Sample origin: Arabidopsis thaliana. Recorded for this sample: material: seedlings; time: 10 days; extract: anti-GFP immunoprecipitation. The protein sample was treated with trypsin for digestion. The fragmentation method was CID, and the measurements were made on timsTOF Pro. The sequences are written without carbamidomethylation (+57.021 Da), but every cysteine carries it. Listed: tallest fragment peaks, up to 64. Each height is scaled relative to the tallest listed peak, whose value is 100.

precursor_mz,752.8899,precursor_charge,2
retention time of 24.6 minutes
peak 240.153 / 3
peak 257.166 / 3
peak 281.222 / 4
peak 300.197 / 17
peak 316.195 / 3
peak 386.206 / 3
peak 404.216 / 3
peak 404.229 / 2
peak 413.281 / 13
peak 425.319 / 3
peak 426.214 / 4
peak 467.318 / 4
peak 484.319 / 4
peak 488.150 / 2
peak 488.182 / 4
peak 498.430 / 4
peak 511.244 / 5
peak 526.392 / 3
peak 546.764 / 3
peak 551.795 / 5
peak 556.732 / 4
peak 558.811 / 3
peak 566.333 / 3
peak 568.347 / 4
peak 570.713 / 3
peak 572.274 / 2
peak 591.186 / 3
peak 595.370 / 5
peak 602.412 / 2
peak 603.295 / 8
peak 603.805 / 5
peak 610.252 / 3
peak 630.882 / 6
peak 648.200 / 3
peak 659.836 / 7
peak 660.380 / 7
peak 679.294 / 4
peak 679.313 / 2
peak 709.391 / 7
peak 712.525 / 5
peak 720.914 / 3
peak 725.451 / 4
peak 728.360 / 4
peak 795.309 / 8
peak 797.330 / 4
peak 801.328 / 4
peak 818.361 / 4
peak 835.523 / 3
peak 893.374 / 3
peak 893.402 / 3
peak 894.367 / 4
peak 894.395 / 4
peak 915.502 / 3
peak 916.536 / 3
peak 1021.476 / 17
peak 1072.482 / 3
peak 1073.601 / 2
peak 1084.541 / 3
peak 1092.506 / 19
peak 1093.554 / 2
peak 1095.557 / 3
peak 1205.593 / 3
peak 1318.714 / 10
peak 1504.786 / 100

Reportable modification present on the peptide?
No modifications to list.

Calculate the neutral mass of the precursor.
First m/z − 1.00728, then × 2: 1503.765 Da.

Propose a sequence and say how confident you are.
SVLIAKVDCDEQK
Estimated probability: 0.99
Other possibilities: nothing close

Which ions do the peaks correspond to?
| m/z | ion |
|---|---|
| 1504.79 | precursor |
| 1092.51 | y9 |
| 300.20 | b3 |
| 1021.48 | y8 |
| 413.28 | b4 |
| 603.30 | y10^2+ |
| 709.39 | y12^2+ |
| 659.84 | y11^2+ |
| 595.37 | b6-17 |
| 511.24 | y8^2+ |
| 484.32 | b5 |
| 404.22 | y3 |
| 893.37 | y7 |
| 1205.59 | y10 |
| 546.76 | y9^2+ |
| 386.21 | y3-18 |
| 257.17 | y2-18 |
| 1084.54 | b10-17 |

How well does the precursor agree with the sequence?
We calculate m/z 752.8874, so the error is +3.3 ppm.

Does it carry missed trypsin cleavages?
Cleavage did not occur after K6; the total is 1.

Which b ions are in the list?
b3, b4 and b5.

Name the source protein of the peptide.
Protein disulfide-isomerase like 2-1 (PDIL2-1, O22263), residues 74 to 86; number of other genes with the same peptide: 2.